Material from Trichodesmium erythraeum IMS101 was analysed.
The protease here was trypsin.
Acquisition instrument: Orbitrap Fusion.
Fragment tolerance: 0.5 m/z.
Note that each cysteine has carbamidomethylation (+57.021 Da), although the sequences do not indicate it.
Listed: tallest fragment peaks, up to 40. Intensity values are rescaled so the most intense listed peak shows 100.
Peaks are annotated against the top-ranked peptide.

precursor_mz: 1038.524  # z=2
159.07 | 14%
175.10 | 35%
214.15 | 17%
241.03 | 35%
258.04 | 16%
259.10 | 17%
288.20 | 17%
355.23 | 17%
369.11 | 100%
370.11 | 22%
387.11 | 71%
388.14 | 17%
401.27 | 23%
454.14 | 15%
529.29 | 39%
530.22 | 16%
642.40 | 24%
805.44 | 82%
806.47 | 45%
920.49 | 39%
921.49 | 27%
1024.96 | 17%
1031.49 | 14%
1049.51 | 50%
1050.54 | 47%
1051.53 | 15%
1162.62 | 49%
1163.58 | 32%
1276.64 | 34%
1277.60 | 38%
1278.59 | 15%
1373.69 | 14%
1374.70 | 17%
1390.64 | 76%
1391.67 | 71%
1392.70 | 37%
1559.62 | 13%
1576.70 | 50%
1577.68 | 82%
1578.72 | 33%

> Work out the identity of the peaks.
[(175.10, "y1"), (288.20, "y2"), (401.27, "y3"), (529.29, "y4"), (642.40, "y5"), (805.44, "y6"), (920.49, "y7"), (1049.51, "y8"), (1162.62, "y9"), (1276.64, "y10"), (1390.64, "y11"), (1576.70, "y12"), (259.10, "b2"), (387.11, "b3"), (1031.49, "y8-H2O"), (1373.69, "y11-NH3"), (241.03, "b2-H2O"), (369.11, "b3-H2O"), (159.07, "imm(W)"), (388.14, "b3 iso1"), (530.22, "y4 iso1"), (806.47, "y6 iso1"), (921.49, "y7 iso1"), (1163.58, "y9 iso1"), (1391.67, "y11 iso1")]

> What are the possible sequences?
1. EEQIWNNLEDYIQLIR 0.99

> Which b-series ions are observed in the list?
b2 and b3.

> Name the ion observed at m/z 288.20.
Identity of m/z 288.20: y2 - the last 2 residues (IR), charge 1+.

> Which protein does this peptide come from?
Light-independent protochlorophyllide reductase subunit N (chlN, Q115L3), residues 302 to 317.

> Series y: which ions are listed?
y1, y2, y3, y4, y5, y6, y7, y8, y9, y10, y11 and y12.